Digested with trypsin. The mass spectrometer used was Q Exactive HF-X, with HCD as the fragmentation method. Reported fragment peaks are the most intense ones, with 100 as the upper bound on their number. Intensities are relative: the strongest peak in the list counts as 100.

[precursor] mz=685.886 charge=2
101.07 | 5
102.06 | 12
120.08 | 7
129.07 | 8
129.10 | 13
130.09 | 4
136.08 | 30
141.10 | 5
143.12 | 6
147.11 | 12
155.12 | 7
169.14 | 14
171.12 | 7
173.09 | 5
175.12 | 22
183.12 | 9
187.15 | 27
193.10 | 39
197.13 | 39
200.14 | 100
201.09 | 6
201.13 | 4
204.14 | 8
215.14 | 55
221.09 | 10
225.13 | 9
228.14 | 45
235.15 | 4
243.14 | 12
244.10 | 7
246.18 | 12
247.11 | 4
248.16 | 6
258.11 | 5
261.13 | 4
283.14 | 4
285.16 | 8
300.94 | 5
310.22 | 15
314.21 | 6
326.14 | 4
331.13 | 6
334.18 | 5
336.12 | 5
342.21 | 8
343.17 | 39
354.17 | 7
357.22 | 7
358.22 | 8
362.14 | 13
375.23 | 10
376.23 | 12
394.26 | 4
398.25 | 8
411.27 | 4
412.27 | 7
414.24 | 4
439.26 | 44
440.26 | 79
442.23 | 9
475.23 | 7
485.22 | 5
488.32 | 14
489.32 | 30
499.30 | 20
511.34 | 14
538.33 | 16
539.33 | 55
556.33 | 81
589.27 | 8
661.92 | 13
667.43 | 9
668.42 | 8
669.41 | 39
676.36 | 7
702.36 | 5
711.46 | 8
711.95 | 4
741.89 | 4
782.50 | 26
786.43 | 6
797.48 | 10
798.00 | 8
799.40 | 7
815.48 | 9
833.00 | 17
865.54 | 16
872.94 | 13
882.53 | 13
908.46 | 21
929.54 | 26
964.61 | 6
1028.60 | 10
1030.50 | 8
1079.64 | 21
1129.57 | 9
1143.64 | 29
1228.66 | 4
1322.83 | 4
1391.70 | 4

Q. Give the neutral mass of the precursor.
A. With 1.00728 as the proton mass, (m/z − 1.00728) × 2 = 1369.757 Da.

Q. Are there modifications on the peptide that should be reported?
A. Yes, it has oxidation on M5.

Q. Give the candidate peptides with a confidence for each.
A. NIDVM[+15.9949]LLGPQVR
Chance of being right: 99%

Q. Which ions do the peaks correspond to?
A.
- 175.12: y1
- 499.30: y4
- 556.33: y5
- 669.41: y6
- 782.50: y7
- 929.54: y8
- 1028.60: y9
- 1143.64: y10
- 228.14: b2
- 343.17: b3
- 442.23: b4
- 589.27: b5
- 702.36: b6
- 865.54: y8-CH4SO
- 964.61: y9-CH4SO
- 1079.64: y10-CH4SO
- 326.14: b3-NH3
- 200.14: a2
- 414.24: a4
- 283.14: internal-GPQ
- 362.14: internal-DVM[+15.9949]
- 475.23: internal-IDVM[+15.9949]
- 101.07: imm. Q

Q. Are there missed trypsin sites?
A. No, none.

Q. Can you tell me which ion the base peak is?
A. At m/z 200.14: a2, corresponding to the first 2 residues (NI), charge 1+, minus CO.

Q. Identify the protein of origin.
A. PTS sugar transporter subunit IIB (MX635_03815, A0AAW8R6Y7, Carnobacterium divergens), residues 52 to 63; the same sequence is also encoded elsewhere (other genes: 4).

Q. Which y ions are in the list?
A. y1, y4, y5, y6, y7, y8, y9 and y10.